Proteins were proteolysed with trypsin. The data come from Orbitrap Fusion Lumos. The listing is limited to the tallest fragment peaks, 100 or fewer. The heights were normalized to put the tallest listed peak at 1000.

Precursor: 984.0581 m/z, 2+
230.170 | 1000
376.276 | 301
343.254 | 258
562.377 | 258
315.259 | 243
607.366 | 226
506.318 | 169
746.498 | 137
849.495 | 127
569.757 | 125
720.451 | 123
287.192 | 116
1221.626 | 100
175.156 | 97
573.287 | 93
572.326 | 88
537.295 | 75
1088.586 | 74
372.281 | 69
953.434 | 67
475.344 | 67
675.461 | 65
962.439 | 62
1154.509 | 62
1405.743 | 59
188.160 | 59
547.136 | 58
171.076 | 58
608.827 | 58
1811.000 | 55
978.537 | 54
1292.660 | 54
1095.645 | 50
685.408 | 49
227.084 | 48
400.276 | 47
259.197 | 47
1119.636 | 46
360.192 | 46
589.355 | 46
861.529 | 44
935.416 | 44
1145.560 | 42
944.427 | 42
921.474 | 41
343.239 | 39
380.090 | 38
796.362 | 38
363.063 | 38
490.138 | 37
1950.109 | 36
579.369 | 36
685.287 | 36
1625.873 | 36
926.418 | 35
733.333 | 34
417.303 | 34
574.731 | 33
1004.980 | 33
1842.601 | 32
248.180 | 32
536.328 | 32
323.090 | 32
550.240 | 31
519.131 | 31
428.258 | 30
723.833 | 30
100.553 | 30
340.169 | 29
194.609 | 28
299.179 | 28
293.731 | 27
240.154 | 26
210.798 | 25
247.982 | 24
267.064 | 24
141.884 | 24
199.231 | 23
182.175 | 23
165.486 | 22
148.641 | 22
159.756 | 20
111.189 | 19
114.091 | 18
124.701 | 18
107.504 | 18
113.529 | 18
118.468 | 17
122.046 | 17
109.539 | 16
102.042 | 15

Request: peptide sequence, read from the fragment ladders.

With a charge of 2+, the precursor at m/z 984.0581 amounts to 1966.102 Da as a neutral molecule.

Starting from water plus a proton (19.018), the y series reads from the C-terminus:
y1 376.276: +357.258 = K(+229.16)
y2 475.344: +99.068 = V
y3 562.377: +87.033 = S
y4 675.461: +113.084 = L/I
y5 746.498: +71.037 = A
y6 861.529: +115.031 = D
Last y ion to MH+: 1105.58 = an open gap

b ladder from the N-terminus, baseline proton = 1.007:
b1 343.254: +342.247 = L/I with the terminal +229.16
b2 506.318: +163.064 = Y
b3 607.366: +101.048 = T
b4 720.451: +113.085 = L/I
b5 849.495: +129.044 = E
b6 978.537: +129.042 = E
b8 1221.626: +243.089 = possibly D + Q, or E + N, or G + W
b9 1292.660: +71.034 = A
b10 1405.743: +113.083 = L/I
What is left from the last b ion to MH+ less water: 543.36 = possibly K(+229.16) + W

Between the cleavages of b 978.537 and y 861.529, by the precursor mass: 128.05 = Q

(tmt)-IYTLEEQDAISVK(tmt) is the matched peptide, and its calculated mass is 1966.103 Da. Telling L from I takes more than these masses.

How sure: secure
Fragment annotation:
- tag ion, 230.170
- a(1), 315.259
- b(1), 343.254
- y(1), 376.276
- y(2), 475.344
- b(2), 506.318
- y(3), 562.377
- a(3), 579.369
- b(3)-18, 589.355
- b(3), 607.366
- y(4), 675.461
- b(4), 720.451
- y(5), 746.498
- b(5), 849.495
- y(6), 861.529
- b(6), 978.537
- b(7)-18, 1088.586
- b(8), 1221.626
- b(9), 1292.660
- b(10), 1405.743